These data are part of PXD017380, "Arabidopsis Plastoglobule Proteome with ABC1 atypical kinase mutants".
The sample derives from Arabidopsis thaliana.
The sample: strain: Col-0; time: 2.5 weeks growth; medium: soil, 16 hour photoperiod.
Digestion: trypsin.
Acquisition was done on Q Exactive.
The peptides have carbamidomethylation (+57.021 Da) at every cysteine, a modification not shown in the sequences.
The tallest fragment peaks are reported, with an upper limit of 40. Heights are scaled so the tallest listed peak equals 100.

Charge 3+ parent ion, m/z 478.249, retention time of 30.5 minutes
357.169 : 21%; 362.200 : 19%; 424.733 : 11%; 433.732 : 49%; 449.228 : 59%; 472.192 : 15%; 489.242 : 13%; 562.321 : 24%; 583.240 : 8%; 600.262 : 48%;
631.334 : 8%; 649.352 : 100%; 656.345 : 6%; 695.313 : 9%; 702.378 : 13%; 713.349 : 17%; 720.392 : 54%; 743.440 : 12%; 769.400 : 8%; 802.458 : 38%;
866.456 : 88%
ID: LNEDQLASLSSQK
Posterior probability: 99%
Elemental formula: C59H101N17O24; Monoisotopic mass: 1431.7205 Da; Share of listed intensity explained: 56%
Matched peaks:
649.352	y6
449.228	y4
720.392	y7
600.262	b5
562.321	y5
362.200	y3
713.349	b6
702.378	y7-H2O
631.334	y6-H2O
583.240	b5-NH3